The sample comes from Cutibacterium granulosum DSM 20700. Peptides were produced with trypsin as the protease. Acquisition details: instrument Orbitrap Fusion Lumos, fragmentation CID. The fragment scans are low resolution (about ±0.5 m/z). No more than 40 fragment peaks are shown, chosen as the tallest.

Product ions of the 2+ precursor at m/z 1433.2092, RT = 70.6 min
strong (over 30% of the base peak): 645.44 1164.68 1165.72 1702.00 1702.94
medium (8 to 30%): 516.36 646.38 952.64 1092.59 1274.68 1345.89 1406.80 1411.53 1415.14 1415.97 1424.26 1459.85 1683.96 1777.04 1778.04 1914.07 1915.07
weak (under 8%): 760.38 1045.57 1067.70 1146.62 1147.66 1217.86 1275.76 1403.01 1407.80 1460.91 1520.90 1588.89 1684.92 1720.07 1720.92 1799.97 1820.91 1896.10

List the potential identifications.
MTSYISLRPDLENAGATWVDEELVR
Match probability: 99%

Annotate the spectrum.
ion	m/z
b10	1164.68
y15	1702.00
y5	645.44
y15 isotope	1702.94
b10 isotope	1165.72
y17	1914.07
y13	1459.85
b8	952.64
y17 isotope	1915.07
b12	1406.80
y15-H2O	1683.96
y5 isotope	646.38
parent-H2O++	1424.26
y4	516.36
y11	1274.68
y12	1345.89
y16-NH3	1799.97
b12 isotope	1407.80
b13	1520.90
y13 isotope	1460.91
b17	1820.91
b16	1720.07
b16 isotope	1720.92
y11 isotope	1275.76
y14	1588.89
y8	1045.57
y10	1217.86
y6	760.38
y17-H2O	1896.10

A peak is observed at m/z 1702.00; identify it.
Peak at m/z 1702.00, assigned y15: the last 15 residues (LENAGATWVDEELVR), charge 1+.

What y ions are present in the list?
y4, y5, y6, y8, y10, y11, y12, y13, y14, y15 and y17.

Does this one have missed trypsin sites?
None were missed.